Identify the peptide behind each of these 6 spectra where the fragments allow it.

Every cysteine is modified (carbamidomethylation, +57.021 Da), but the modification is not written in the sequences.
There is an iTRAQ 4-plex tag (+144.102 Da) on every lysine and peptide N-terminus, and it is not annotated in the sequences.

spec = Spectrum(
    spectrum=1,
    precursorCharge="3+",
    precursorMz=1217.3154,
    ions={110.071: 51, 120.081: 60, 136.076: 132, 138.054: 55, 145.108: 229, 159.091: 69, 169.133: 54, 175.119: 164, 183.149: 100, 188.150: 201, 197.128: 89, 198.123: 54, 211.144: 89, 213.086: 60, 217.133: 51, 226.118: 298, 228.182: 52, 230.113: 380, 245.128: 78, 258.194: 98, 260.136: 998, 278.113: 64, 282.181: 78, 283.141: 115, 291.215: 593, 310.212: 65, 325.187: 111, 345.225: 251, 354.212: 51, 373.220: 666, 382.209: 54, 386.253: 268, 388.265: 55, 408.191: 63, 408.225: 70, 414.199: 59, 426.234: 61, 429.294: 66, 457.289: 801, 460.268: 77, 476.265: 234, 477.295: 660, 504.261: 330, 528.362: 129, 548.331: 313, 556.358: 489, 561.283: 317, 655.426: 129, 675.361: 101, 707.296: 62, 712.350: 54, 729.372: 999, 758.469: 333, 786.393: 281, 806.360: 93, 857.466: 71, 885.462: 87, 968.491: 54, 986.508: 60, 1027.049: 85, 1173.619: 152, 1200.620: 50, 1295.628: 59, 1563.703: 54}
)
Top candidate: DIMGPQVTPVLSVDTRPVGYSASVYNPLAWK as its M+1 isotope (fairly confident)
Share of listed intensity explained: 58%
Fragment ions: imm Y at 136.076, whole tag at 145.108, imm W at 159.091, internal PV-CO at 169.133, internal PL-CO at 183.149, internal PV at 197.128, internal PQ-CO at 198.123, internal PL at 211.144, internal PQ at 226.118, b1 at 260.136, internal YN at 278.113, internal PLA at 282.181, internal GPQ at 283.141, y1 at 291.215, internal PVL at 310.212, internal PQV at 325.187, a2 at 345.225, b2 at 373.220, internal GPQV at 382.209, internal PQVT at 426.234, y2-NH3 at 460.268, a3 at 476.265, y2 at 477.295, b3 at 504.261, y3 at 548.331, b4 at 561.283, y5 at 758.469, b6 at 786.393, a7 at 857.466, b7 at 885.462, b8-H2O at 968.491, b8 at 986.508, y17++ at 1027.049

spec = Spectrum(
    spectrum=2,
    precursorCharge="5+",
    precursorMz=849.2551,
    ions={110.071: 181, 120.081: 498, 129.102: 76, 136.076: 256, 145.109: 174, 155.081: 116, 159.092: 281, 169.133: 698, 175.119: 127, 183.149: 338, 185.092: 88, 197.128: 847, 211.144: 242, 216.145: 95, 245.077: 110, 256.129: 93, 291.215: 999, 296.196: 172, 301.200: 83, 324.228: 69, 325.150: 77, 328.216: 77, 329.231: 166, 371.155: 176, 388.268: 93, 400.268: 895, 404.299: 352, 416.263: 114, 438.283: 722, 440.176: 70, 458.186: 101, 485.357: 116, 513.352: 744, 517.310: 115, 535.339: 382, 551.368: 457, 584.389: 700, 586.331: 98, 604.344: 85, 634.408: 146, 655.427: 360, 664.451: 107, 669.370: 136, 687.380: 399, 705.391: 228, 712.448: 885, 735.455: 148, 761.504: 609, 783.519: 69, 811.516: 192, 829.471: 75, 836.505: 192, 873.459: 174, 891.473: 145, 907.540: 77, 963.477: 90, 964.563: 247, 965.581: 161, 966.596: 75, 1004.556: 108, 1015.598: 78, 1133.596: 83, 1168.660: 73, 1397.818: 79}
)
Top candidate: AIAIAAGVPVVPGTDSPISSLHEAHEFSNTYGFPIIFK as its M+1 isotope (leaning) or AIAIAAGVPVVPGTDSPISSLHEAHEFSN[Deamidated]TYGFPIIFK (doubtful)
Either deamidation, or the instrument picked a heavier isotope.
Fragment ions (top candidate): imm H at 110.071, imm F at 120.081, imm Y at 136.076, whole tag at 145.109, internal PG at 155.081, internal VP-CO at 169.133, internal PI-CO at 183.149, internal SP at 185.092, internal VP at 197.128, internal PI at 211.144, b1 at 216.145, internal PGT at 256.129, y1 at 291.215, internal VPV at 296.196, internal PII at 324.228, b2 at 329.231, internal PGTD at 371.155, b3 at 400.268, y2 at 438.283, internal PGTDS at 458.186, a4 at 485.357, b4 at 513.352, y3 at 551.368, b5 at 584.389, b6 at 655.427, y4 at 664.451, b7 at 712.448, y5 at 761.504, a8 at 783.519, b8 at 811.516

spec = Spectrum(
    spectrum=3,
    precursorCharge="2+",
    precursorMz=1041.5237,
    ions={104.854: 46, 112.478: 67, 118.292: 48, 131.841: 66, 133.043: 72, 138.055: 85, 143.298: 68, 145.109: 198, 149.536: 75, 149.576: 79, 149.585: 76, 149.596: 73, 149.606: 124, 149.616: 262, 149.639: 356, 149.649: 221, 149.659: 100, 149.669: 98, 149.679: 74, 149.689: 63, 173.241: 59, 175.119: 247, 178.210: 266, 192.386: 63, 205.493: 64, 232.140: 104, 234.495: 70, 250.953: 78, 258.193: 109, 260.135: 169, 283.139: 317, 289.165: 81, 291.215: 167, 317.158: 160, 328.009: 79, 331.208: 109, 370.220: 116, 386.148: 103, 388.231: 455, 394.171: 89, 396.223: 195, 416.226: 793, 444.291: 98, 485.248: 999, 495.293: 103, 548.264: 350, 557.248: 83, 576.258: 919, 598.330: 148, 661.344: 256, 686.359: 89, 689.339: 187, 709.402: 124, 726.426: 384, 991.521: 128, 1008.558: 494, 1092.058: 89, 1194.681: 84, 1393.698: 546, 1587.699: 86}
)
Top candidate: DGVCIPCQPGQPGQLVGR (confident)
Share of listed intensity explained: 58%
Fragment ions: imm C(cam) at 133.043, whole tag at 145.109, y1 at 175.119, y2 at 232.140, b1 at 260.135, internal QPG at 283.139, a2 at 289.165, b2 at 317.158, y3 at 331.208, internal PCQ at 386.148, a3 at 388.231, internal PGQL at 396.223, b3 at 416.226, y4 at 444.291, internal PGQLV at 495.293, a4 at 548.264, b4 at 576.258, a5 at 661.344, b5 at 689.339, y7-NH3 at 709.402, y7 at 726.426, y10-NH3 at 991.521, y10 at 1008.558, y13 at 1393.698

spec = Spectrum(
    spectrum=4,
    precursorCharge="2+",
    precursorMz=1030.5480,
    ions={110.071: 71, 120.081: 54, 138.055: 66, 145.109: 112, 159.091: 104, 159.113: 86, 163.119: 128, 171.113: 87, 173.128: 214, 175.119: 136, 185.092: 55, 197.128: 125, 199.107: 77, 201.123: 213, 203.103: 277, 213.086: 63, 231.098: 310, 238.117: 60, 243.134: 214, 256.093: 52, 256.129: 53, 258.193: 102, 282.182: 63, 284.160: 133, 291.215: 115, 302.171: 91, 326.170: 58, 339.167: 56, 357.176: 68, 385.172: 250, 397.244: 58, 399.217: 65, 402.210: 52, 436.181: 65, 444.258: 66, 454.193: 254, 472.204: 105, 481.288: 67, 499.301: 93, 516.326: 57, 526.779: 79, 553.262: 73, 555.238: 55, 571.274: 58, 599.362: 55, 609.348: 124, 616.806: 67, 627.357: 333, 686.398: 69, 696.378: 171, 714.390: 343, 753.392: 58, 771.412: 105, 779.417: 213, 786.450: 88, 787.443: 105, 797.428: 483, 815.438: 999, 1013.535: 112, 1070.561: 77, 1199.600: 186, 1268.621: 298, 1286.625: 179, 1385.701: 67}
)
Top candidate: LGPSQSTPTGESVISITEL (confident)
Share of listed intensity explained: 72%
Fragment ions: whole tag at 145.109, internal TP-CO at 171.113, internal IS-CO at 173.128, internal PS at 185.092, internal TP at 199.107, internal IS at 201.123, internal TE-CO at 203.103, internal TE-H2O at 213.086, internal TE at 231.098, internal PTG-H2O at 238.117, y2-H2O at 243.134, internal PTG at 256.129, b1 at 258.193, internal SIT-H2O at 284.160, internal SIT at 302.171, internal TPTG at 357.176, internal PTGE at 385.172, internal PTGES at 472.204, b4-H2O at 481.288, b4 at 499.301, internal PTGESV at 571.274, a5 at 599.362, b5-H2O at 609.348, b5 at 627.357, a6 at 686.398, b6-H2O at 696.378, b6 at 714.390, a7 at 787.443, b7-H2O at 797.428, b7 at 815.438, b9 at 1013.535, b10 at 1070.561, b11 at 1199.600, b12-H2O at 1268.621, b12 at 1286.625, b13 at 1385.701

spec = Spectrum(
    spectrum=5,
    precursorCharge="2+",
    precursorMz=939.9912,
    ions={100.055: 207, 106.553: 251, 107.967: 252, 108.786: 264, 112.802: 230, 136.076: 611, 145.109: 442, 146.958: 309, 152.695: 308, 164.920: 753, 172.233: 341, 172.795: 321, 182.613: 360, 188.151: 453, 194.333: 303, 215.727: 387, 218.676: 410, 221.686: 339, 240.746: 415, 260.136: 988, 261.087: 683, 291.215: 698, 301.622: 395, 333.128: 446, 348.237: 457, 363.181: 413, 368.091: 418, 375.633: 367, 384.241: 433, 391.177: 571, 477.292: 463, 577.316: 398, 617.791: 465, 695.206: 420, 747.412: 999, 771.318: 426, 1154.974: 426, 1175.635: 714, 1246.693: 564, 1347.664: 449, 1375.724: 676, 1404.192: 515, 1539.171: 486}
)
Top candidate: DMLEASILDTYLGK and a sodium ion in place of a proton (+21.982 Da), position not fixed by the fragments (fairly confident)
Fragment ions: imm Y at 136.076, whole tag at 145.109, b1 at 260.136, y1 at 291.215, y2 at 348.237, a2 at 363.181, b2 at 391.177, y9 at 1175.635, y11 at 1375.724

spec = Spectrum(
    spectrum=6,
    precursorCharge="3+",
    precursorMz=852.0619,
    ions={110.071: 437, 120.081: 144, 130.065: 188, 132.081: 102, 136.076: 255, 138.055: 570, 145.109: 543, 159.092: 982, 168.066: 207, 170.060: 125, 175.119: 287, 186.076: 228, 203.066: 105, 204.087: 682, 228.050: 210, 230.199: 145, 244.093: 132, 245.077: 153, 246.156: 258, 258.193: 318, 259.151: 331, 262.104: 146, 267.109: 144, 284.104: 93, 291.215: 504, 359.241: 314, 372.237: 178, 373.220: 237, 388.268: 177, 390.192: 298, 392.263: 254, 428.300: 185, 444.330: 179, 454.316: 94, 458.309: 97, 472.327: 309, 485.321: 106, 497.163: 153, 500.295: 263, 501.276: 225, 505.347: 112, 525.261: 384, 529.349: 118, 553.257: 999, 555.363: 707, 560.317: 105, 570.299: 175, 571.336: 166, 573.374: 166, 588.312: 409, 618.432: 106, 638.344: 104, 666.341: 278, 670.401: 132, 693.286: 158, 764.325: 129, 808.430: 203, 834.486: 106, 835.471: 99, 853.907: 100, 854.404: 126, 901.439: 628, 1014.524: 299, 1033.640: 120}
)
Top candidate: LDQSPTDIPVHEDDALSEWNE (fairly confident)
Share of listed intensity explained: 34%
Fragment ions: imm H at 110.071, whole tag at 145.109, imm W at 159.092, a1 at 230.199, y2-H2O at 244.093, y2-NH3 at 245.077, b1 at 258.193, y2 at 262.104, b2 at 373.220, internal HEDD at 497.163, b3 at 501.276, a4 at 560.317, b4-H2O at 570.299, b4 at 588.312, internal PVHEDD at 693.286, b14++ at 853.907, b14++ isotope at 854.404, b7 at 901.439, b8 at 1014.524

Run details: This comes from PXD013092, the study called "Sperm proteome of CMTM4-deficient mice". The specimen is from Mus musculus. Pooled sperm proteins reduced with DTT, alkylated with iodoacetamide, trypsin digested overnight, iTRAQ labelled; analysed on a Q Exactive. Conditions of this sample: material: sperm; itraq mix: Cmtm4 knockout and wild type. The digest was prepared with trypsin. Instrument: Q Exactive.